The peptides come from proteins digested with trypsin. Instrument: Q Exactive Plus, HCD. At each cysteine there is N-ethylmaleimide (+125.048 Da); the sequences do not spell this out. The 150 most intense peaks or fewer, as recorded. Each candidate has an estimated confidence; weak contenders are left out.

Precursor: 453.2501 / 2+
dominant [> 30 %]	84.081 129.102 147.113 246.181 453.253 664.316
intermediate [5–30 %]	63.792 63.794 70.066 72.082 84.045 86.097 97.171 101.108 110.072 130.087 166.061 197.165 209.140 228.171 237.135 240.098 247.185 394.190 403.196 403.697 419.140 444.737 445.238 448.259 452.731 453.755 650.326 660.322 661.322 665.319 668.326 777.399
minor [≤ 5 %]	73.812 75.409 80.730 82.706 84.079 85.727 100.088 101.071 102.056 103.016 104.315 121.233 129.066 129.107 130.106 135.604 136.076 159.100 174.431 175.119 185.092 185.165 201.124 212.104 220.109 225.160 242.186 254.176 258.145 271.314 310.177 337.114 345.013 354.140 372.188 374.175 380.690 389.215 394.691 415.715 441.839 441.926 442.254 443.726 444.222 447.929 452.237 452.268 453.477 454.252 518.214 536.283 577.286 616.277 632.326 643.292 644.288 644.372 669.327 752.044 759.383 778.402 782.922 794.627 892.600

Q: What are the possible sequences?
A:
  KISSEDVK - very strong, 98%

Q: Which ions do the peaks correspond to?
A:
- y1, 147.11
- y2, 246.18
- y5, 577.29
- y6, 664.32
- y7, 777.40
- b2, 242.19
- b6, 660.32
- b7, 759.38
- y1-H2O, 129.10
- y1-NH3, 130.09
- y2-H2O, 228.17
- y7-NH3 2+, 380.69
- b2-NH3, 225.16
- b6-NH3, 643.29
- a1, 101.11
- a6, 632.33
- parent-NH3 2+, 444.74
- parent 2+, 453.25
- int SSED, 419.14
- imm. V, 72.08
- imm. E-H2O, 84.05
- imm. K-NH3, 84.08
- imm. L/I, 86.10
- imm. E, 102.06
- y1-H2O M+1, 130.11
- y2 M+1, 247.19
- parent-NH3 2+ M+1, 445.24
- parent 2+ M+1, 453.76
- parent 2+ M+2, 454.25
- b6 M+1, 661.32
- y6 M+1, 665.32
- y7 M+1, 778.40

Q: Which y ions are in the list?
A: y1, y2, y5, y6 and y7.

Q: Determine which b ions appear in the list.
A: b2, b6 and b7.

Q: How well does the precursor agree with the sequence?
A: Calculated m/z 453.2506 implies an error of -1.0 ppm.